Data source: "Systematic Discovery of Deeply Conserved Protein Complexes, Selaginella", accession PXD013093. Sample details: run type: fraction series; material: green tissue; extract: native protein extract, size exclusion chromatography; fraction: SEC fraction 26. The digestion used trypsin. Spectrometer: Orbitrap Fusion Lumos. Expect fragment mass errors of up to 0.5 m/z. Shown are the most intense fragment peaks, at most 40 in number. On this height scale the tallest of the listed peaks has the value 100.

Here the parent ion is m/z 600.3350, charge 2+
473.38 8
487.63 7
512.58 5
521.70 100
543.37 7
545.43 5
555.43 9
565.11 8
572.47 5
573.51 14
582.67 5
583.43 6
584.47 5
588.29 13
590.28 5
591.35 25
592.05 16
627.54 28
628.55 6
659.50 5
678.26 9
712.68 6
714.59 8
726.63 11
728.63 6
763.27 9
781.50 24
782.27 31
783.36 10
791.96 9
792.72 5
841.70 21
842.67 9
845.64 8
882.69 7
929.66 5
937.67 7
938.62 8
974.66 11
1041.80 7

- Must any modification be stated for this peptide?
  None to report.

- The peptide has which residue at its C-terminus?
  That is lysine (K).

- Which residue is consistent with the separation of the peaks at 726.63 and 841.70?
  The step is 115.07; aspartate (D) has residue mass 115.03 and matches it.

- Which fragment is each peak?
  y6	627.54
y7	726.63
y8	841.70
y10	1041.80
y10++	521.70
b6	573.51
b9	882.69
y9-NH3	937.67
b6-H2O	555.43
a6	545.43
prec-H2O++	591.35
y6 iso1	628.55
y8 iso1	842.67

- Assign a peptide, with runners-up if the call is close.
  SASLDVPLVGNK
Certainty: 99%
Close rivals: n/a

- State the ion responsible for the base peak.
  m/z 521.70 represents y10++, namely the last 10 residues (SLDVPLVGNK), charge 2+.

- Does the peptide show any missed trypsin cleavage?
  No.

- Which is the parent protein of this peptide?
  thioredoxin-dependent peroxiredoxin (SELMODRAFT_420519, D8SC92), residues 72 to 83 (not unique: other genes encoding it, 1).

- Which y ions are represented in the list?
  y6, y7, y8 and y10.